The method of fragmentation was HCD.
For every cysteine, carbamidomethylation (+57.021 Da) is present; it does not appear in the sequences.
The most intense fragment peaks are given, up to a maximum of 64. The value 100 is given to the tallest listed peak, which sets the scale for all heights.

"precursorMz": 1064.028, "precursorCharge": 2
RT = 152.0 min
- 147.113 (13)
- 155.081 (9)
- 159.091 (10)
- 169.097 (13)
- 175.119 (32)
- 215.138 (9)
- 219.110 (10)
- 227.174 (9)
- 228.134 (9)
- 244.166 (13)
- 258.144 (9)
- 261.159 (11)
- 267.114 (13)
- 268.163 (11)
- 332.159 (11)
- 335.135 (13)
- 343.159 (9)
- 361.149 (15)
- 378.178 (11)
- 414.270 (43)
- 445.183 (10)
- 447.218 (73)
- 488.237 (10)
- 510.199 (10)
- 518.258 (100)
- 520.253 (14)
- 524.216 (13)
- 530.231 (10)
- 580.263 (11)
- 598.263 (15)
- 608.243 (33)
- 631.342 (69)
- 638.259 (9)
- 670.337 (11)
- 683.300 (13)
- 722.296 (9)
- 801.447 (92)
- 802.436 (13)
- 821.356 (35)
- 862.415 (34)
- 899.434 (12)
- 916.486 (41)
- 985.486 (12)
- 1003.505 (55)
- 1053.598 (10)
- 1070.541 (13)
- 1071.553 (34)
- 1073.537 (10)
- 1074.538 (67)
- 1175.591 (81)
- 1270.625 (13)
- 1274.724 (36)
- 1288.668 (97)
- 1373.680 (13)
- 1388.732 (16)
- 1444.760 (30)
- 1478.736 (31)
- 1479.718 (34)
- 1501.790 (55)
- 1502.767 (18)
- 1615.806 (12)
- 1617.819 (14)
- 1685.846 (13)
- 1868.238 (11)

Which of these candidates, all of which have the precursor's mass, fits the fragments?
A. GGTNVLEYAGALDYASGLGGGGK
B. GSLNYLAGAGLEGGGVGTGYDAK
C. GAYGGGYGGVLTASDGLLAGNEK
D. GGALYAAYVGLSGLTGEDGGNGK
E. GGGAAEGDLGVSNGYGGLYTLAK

C, i.e. GAYGGGYGGVLTASDGLLAGNEK. Matching b and y ions: 2 for A, 3 for B, 12 for C, 1 for D and 1 for E.

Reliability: 99%
Fragment ions:
* 147.113 = y_1
* 215.138 = internal-LT
* 227.174 = internal-LL
* 258.144 = y_2-H2O
* 335.135 = internal-YGGG
* 445.183 = b_6-H2O
* 447.218 = y_4
* 518.258 = y_5
* 608.243 = b_7-H2O
* 631.342 = y_6
* 722.296 = b_9-H2O
* 801.447 = y_8
* 821.356 = b_10-H2O
* 916.486 = y_9
* 985.486 = y_10-H2O
* 1003.505 = y_10
* 1074.538 = y_11
* 1175.591 = y_12
* 1288.668 = y_13
* 1444.760 = y_15
* 1501.790 = y_16